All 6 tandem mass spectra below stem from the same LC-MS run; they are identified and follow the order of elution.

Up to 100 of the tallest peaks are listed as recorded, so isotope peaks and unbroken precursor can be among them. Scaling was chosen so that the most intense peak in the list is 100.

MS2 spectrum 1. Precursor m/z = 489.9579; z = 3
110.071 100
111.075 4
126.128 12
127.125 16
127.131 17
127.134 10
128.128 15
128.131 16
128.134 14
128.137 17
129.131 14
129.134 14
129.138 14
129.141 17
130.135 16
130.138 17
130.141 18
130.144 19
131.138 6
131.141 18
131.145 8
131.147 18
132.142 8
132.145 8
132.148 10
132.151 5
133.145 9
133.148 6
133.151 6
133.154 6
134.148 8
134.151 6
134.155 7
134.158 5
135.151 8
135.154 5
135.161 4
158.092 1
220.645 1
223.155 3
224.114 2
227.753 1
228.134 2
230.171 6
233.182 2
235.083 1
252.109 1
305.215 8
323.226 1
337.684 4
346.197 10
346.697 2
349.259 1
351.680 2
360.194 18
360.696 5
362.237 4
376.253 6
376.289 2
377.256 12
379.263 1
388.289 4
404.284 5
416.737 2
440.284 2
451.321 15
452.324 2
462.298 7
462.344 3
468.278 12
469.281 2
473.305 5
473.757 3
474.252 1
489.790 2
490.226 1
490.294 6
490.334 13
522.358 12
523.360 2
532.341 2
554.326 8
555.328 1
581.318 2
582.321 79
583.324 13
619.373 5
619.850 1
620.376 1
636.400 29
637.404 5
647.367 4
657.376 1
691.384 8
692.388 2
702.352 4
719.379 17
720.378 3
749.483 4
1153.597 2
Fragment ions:
m/z 110.071: imm H
m/z 111.075: imm H+i
m/z 126.128: reporter
m/z 127.125: reporter
m/z 127.131: reporter
m/z 127.134: reporter
m/z 128.128: reporter
m/z 128.131: reporter
m/z 128.134: reporter
m/z 128.137: reporter
m/z 129.131: reporter
m/z 129.134: reporter
m/z 129.138: reporter
m/z 129.141: reporter
m/z 130.135: reporter
m/z 130.138: reporter
m/z 130.141: reporter
m/z 130.144: reporter
m/z 131.138: reporter
m/z 131.141: reporter
m/z 131.145: reporter
m/z 131.147: reporter
m/z 132.142: reporter
m/z 132.145: reporter
m/z 132.148: reporter
m/z 132.151: reporter
m/z 133.145: reporter
m/z 133.148: reporter
m/z 133.151: reporter
m/z 133.154: reporter
m/z 134.148: reporter
m/z 134.151: reporter
m/z 134.155: reporter
m/z 134.158: reporter
m/z 135.151: reporter
m/z 135.154: reporter
m/z 135.161: reporter
m/z 224.114: int(NH-CO)
m/z 228.134: int(IN)
m/z 252.109: int(NH)
m/z 305.215: intact tag
m/z 351.680: b3-NH3^2
m/z 360.194: b3^2
m/z 360.696: b3^2+i
m/z 416.737: b4^2
m/z 440.284: a1
m/z 451.321: y1
m/z 452.324: y1+i
m/z 468.278: b1
m/z 469.281: b1+i
m/z 473.757: b5^2
m/z 522.358: y2
m/z 523.360: y2+i
m/z 554.326: a2
m/z 555.328: a2+i
m/z 582.321: b2
m/z 583.324: b2+i
m/z 619.373: y3-NH3
m/z 620.376: y3-NH3+i
m/z 636.400: y3
m/z 637.404: y3+i
m/z 691.384: a3
m/z 692.388: a3+i
m/z 702.352: b3-NH3
m/z 719.379: b3
m/z 720.378: b3+i
m/z 749.483: y4
Rank 1: [TMTpro]-YNHINAK[TMTpro]
Assignment confidence: firm

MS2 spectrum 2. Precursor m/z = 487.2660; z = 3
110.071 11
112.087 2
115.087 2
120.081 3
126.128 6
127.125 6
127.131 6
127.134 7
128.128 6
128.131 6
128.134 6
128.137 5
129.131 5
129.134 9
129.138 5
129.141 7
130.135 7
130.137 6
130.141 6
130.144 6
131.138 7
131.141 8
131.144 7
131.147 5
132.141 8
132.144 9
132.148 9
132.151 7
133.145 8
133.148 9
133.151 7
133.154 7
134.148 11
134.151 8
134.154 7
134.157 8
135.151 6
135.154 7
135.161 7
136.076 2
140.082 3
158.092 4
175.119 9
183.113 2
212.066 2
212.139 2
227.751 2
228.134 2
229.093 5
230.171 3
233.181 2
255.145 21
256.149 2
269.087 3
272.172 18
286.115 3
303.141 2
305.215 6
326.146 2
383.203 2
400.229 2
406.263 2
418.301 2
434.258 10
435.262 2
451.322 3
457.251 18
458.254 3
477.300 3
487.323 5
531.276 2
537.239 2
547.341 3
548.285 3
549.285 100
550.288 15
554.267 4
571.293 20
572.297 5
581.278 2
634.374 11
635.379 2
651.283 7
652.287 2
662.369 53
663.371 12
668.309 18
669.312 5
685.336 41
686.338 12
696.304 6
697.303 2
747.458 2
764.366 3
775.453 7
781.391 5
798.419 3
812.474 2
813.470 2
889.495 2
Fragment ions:
m/z 112.087: imm R-NH3
m/z 126.128: reporter
m/z 127.125: reporter
m/z 127.131: reporter
m/z 127.134: reporter
m/z 128.128: reporter
m/z 128.131: reporter
m/z 128.134: reporter
m/z 128.137: reporter
m/z 129.131: reporter
m/z 129.134: reporter
m/z 129.138: reporter
m/z 129.141: reporter
m/z 130.135: reporter
m/z 130.137: reporter
m/z 130.141: reporter
m/z 130.144: reporter
m/z 131.138: reporter
m/z 131.141: reporter
m/z 131.144: reporter
m/z 131.147: reporter
m/z 132.141: reporter
m/z 132.144: reporter
m/z 132.148: reporter
m/z 132.151: reporter
m/z 133.145: reporter
m/z 133.148: reporter
m/z 133.151: reporter
m/z 133.154: reporter
m/z 134.148: reporter
m/z 134.151: reporter
m/z 134.154: reporter
m/z 134.157: reporter
m/z 135.151: reporter
m/z 135.154: reporter
m/z 135.161: reporter
m/z 158.092: y1-NH3
m/z 175.119: y1
m/z 228.134: int(LN)
m/z 229.093: int(NN)
m/z 255.145: y2-NH3
m/z 256.149: y2-NH3+i
m/z 272.172: y2
m/z 286.115: int(NNG)
m/z 305.215: intact tag
m/z 383.203: y3-NH3
m/z 400.229: y3
m/z 406.263: a1
m/z 434.258: b1
m/z 435.262: b1+i
m/z 457.251: y4
m/z 458.254: y4+i
m/z 531.276: b2-H2O
m/z 549.285: b2
m/z 550.288: b2+i
m/z 554.267: y5-NH3
m/z 571.293: y5
m/z 572.297: y5+i
m/z 634.374: a3
m/z 635.379: a3+i
m/z 662.369: b3
m/z 663.371: b3+i
m/z 668.309: y6-NH3
m/z 669.312: y6-NH3+i
m/z 685.336: y6
m/z 686.338: y6+i
m/z 747.458: a4
m/z 775.453: b4
m/z 781.391: y7-NH3
m/z 798.419: y7
m/z 889.495: b5
Rank 1: [TMTpro]-EDLLNNGQPR
Assignment confidence: firm

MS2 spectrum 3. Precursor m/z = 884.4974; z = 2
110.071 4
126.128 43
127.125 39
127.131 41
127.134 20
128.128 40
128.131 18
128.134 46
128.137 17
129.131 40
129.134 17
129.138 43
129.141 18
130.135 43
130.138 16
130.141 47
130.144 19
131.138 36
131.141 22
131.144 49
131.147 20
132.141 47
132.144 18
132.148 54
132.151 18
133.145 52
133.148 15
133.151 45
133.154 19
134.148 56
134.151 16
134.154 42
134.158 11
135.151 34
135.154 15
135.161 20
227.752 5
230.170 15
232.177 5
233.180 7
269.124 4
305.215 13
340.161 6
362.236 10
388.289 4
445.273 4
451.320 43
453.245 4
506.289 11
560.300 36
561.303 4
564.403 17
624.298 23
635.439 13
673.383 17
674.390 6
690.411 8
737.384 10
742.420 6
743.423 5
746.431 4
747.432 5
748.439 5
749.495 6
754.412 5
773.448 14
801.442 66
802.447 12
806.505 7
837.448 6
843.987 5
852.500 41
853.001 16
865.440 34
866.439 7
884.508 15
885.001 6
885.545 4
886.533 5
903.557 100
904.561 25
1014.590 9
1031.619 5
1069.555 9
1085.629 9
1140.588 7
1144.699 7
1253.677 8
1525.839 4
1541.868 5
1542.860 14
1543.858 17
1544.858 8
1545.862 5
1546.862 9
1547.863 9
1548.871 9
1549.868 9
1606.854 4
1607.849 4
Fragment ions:
m/z 126.128: reporter
m/z 127.125: reporter
m/z 127.131: reporter
m/z 127.134: reporter
m/z 128.128: reporter
m/z 128.131: reporter
m/z 128.134: reporter
m/z 128.137: reporter
m/z 129.131: reporter
m/z 129.134: reporter
m/z 129.138: reporter
m/z 129.141: reporter
m/z 130.135: reporter
m/z 130.138: reporter
m/z 130.141: reporter
m/z 130.144: reporter
m/z 131.138: reporter
m/z 131.141: reporter
m/z 131.144: reporter
m/z 131.147: reporter
m/z 132.141: reporter
m/z 132.144: reporter
m/z 132.148: reporter
m/z 132.151: reporter
m/z 133.145: reporter
m/z 133.148: reporter
m/z 133.151: reporter
m/z 133.154: reporter
m/z 134.148: reporter
m/z 134.151: reporter
m/z 134.154: reporter
m/z 134.158: reporter
m/z 135.151: reporter
m/z 135.154: reporter
m/z 135.161: reporter
m/z 269.124: int(PGN)
m/z 305.215: intact tag
m/z 340.161: int(PGNA)
m/z 362.236: b1
m/z 445.273: b2-CH4SO
m/z 451.320: y1
m/z 453.245: int(PGNAL)
m/z 560.300: b3-CH4SO
m/z 561.303: b3-CH4SO+i
m/z 564.403: y2
m/z 624.298: b3
m/z 635.439: y3
m/z 673.383: b4-CH4SO
m/z 674.390: b4-CH4SO+i
m/z 737.384: b4
m/z 801.442: b5-CH4SO
m/z 802.447: b5-CH4SO+i
m/z 806.505: y5
m/z 837.448: a5
m/z 852.500: prec-CH4SO^2
m/z 853.001: prec-CH4SO^2+i
m/z 865.440: b5
m/z 866.439: b5+i
m/z 886.533: y6-NH3
m/z 903.557: y6
m/z 904.561: y6+i
m/z 1014.590: y7-NH3
m/z 1031.619: y7
m/z 1069.555: b8-CH4SO
m/z 1144.699: y8
m/z 1253.677: b10-CH4SO
Rank 1: [TMTpro]-GM[Oxidation]DLQPGNALK[TMTpro]
Assignment confidence: firm

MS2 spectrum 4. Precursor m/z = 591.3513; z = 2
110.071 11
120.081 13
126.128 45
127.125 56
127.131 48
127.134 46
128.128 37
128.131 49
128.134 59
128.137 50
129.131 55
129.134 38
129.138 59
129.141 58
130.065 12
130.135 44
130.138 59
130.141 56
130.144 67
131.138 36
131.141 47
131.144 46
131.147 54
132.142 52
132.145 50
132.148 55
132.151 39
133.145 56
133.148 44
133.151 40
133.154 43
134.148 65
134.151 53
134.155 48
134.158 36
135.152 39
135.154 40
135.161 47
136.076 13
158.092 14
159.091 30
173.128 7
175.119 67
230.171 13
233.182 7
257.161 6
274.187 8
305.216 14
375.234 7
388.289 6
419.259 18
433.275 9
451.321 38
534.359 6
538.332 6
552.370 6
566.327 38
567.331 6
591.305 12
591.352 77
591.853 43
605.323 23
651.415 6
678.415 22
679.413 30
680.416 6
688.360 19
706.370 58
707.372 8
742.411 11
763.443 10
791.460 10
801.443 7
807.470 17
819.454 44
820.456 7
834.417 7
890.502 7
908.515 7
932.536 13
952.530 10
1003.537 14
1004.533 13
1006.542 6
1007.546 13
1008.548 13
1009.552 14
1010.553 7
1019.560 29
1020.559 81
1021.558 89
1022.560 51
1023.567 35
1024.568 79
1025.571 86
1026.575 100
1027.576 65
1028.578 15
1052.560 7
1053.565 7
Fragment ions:
m/z 120.081: imm F
m/z 126.128: reporter
m/z 127.125: reporter
m/z 127.131: reporter
m/z 127.134: reporter
m/z 128.128: reporter
m/z 128.131: reporter
m/z 128.134: reporter
m/z 128.137: reporter
m/z 129.131: reporter
m/z 129.134: reporter
m/z 129.138: reporter
m/z 129.141: reporter
m/z 130.135: reporter
m/z 130.138: reporter
m/z 130.141: reporter
m/z 130.144: reporter
m/z 131.138: reporter
m/z 131.141: reporter
m/z 131.144: reporter
m/z 131.147: reporter
m/z 132.142: reporter
m/z 132.145: reporter
m/z 132.148: reporter
m/z 132.151: reporter
m/z 133.145: reporter
m/z 133.148: reporter
m/z 133.151: reporter
m/z 133.154: reporter
m/z 134.148: reporter
m/z 134.151: reporter
m/z 134.155: reporter
m/z 134.158: reporter
m/z 135.152: reporter
m/z 135.154: reporter
m/z 135.161: reporter
m/z 158.092: y1-NH3
m/z 175.119: y1
m/z 257.161: y2-NH3
m/z 274.187: y2
m/z 305.216: intact tag
m/z 375.234: y3
m/z 419.259: b1
m/z 538.332: a2
m/z 566.327: b2
m/z 567.331: b2+i
m/z 591.352: prec^2
m/z 591.853: prec^2+i
m/z 651.415: a3
m/z 679.413: b3
m/z 680.416: b3+i
m/z 763.443: y6
m/z 807.470: b4
m/z 890.502: b5-H2O
m/z 908.515: b5
Rank 1: [TMTpro]-NFLQTVR
Assignment confidence: firm

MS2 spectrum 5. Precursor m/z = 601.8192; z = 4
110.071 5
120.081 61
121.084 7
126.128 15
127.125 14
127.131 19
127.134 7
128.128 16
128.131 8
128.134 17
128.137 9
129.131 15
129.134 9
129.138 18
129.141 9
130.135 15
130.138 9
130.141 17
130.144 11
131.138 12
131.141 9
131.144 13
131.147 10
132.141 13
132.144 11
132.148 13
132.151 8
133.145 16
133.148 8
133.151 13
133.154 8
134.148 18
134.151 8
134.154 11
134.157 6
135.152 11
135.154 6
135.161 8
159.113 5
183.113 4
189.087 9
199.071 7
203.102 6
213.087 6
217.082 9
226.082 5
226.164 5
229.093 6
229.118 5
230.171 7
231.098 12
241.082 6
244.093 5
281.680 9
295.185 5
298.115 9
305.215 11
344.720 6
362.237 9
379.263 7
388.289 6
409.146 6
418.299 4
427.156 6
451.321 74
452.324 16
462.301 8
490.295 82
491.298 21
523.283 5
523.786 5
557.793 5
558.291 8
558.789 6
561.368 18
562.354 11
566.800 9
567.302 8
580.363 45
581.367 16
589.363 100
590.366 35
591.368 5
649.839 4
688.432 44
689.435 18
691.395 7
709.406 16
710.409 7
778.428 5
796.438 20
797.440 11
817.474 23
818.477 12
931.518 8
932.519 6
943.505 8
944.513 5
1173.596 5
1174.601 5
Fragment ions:
m/z 120.081: imm F
m/z 121.084: imm F+i
m/z 126.128: reporter
m/z 127.125: reporter
m/z 127.131: reporter
m/z 127.134: reporter
m/z 128.128: reporter
m/z 128.131: reporter
m/z 128.134: reporter
m/z 128.137: reporter
m/z 129.131: reporter
m/z 129.134: reporter
m/z 129.138: reporter
m/z 129.141: reporter
m/z 130.135: reporter
m/z 130.138: reporter
m/z 130.141: reporter
m/z 130.144: reporter
m/z 131.138: reporter
m/z 131.141: reporter
m/z 131.144: reporter
m/z 131.147: reporter
m/z 132.141: reporter
m/z 132.144: reporter
m/z 132.148: reporter
m/z 132.151: reporter
m/z 133.145: reporter
m/z 133.148: reporter
m/z 133.151: reporter
m/z 133.154: reporter
m/z 134.148: reporter
m/z 134.151: reporter
m/z 134.154: reporter
m/z 134.157: reporter
m/z 135.152: reporter
m/z 135.154: reporter
m/z 135.161: reporter
m/z 189.087: int(SE-CO)
m/z 199.071: int(SE-H2O)
m/z 203.102: int(TE-CO)
m/z 213.087: int(TE-H2O)
m/z 217.082: int(SE)
m/z 226.082: int(EN-H2O)
m/z 226.164: y1^2
m/z 229.093: int(NN)
m/z 229.118: int(VE)
m/z 231.098: int(TE)
m/z 244.093: int(EN)
m/z 281.680: y2-H2O^2
m/z 305.215: intact tag
m/z 362.237: b1
m/z 451.321: y1
m/z 452.324: y1+i
m/z 462.301: a2
m/z 490.295: b2
m/z 491.298: b2+i
m/z 561.368: a3
m/z 562.354: y2-H2O
m/z 580.363: y2
m/z 581.367: y2+i
m/z 589.363: b3
m/z 590.366: b3+i
m/z 591.368: b3+2i
m/z 688.432: b4
m/z 689.435: b4+i
m/z 691.395: y3-H2O
m/z 709.406: y3
m/z 710.409: y3+i
m/z 778.428: y4-H2O
m/z 796.438: y4
m/z 797.440: y4+i
m/z 817.474: b5
m/z 818.477: b5+i
m/z 931.518: b6
m/z 932.519: b6+i
m/z 943.505: y5
m/z 944.513: y5+i
m/z 1173.596: y7
m/z 1174.601: y7+i
Rank 1: [TMTpro]-GQVVENNSVTEFSEEK[TMTpro]
Assignment confidence: firm

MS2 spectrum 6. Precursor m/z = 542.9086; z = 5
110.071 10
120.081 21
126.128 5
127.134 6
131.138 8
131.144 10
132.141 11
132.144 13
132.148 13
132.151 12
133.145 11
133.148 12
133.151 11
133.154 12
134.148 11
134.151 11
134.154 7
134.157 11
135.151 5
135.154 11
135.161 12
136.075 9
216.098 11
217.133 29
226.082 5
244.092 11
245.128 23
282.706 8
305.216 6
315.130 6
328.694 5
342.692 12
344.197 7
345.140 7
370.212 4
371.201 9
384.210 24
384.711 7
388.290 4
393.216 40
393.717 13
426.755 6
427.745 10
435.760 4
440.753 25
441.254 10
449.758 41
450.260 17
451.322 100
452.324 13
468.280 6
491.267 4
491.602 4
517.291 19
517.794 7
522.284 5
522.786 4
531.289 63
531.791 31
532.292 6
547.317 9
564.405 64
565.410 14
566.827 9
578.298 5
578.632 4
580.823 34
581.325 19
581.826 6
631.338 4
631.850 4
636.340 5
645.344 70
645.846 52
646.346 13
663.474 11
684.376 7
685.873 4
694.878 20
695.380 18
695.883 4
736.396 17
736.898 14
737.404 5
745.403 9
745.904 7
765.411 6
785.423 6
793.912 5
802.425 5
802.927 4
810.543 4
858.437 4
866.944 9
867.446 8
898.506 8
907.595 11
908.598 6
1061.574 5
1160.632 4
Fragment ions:
m/z 110.071: imm H
m/z 120.081: imm F
m/z 126.128: reporter
m/z 127.134: reporter
m/z 131.138: reporter
m/z 131.144: reporter
m/z 132.141: reporter
m/z 132.144: reporter
m/z 132.148: reporter
m/z 132.151: reporter
m/z 133.145: reporter
m/z 133.148: reporter
m/z 133.151: reporter
m/z 133.154: reporter
m/z 134.148: reporter
m/z 134.151: reporter
m/z 134.154: reporter
m/z 134.157: reporter
m/z 135.151: reporter
m/z 135.154: reporter
m/z 135.161: reporter
m/z 136.075: imm Y
m/z 216.098: int(TN)
m/z 217.133: int(PF-CO)
m/z 226.082: int(NE-H2O)
m/z 244.092: int(NE)
m/z 245.128: int(PF)
m/z 282.706: y2^2
m/z 305.216: intact tag
m/z 315.130: int(NEA)
m/z 342.692: b3^2
m/z 344.197: int(PFV)
m/z 345.140: int(TNE)
m/z 384.210: b4-H2O^2
m/z 384.711: b4-H2O^2+i
m/z 393.216: b4^2
m/z 393.717: b4^2+i
m/z 440.753: b5-H2O^2
m/z 441.254: b5-H2O^2+i
m/z 449.758: b5^2
m/z 450.260: b5^2+i
m/z 451.322: y1
m/z 452.324: y1+i
m/z 522.284: b6-H2O^2
m/z 522.786: b6-H2O^2+i
m/z 531.289: b6^2
m/z 531.791: b6^2+i
m/z 532.292: b6^2+2i
m/z 547.317: b2
m/z 564.405: y2
m/z 565.410: y2+i
m/z 580.823: b7^2
m/z 581.325: b7^2+i
m/z 581.826: b7^2+2i
m/z 636.340: b8-H2O^2
m/z 645.344: b8^2
m/z 645.846: b8^2+i
m/z 646.346: b8^2+2i
m/z 663.474: y3
m/z 684.376: b3
m/z 685.873: b9-H2O^2
m/z 694.878: b9^2
m/z 695.380: b9^2+i
m/z 695.883: b9^2+2i
m/z 736.396: b10-H2O^2
m/z 736.898: b10-H2O^2+i
m/z 737.404: b10-H2O^2+2i
m/z 745.403: b10^2
m/z 745.904: b10^2+i
m/z 785.423: b4
m/z 793.912: b11-NH3^2
m/z 802.425: b11^2
m/z 802.927: b11^2+i
m/z 810.543: y4
m/z 858.437: b12-NH3^2
m/z 866.944: b12^2
m/z 867.446: b12^2+i
m/z 898.506: b5
m/z 907.595: y5
m/z 908.598: y5+i
m/z 1061.574: b6
m/z 1160.632: b7
Rank 1: [TMTpro]-NQHTLYVEVTNEAPFVLK[TMTpro]
Assignment confidence: firm

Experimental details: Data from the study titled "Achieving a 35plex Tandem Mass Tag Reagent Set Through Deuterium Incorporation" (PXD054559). The sample under study is from Homo sapiens. The digestion used trypsin. Fragment ions were generated by HCD.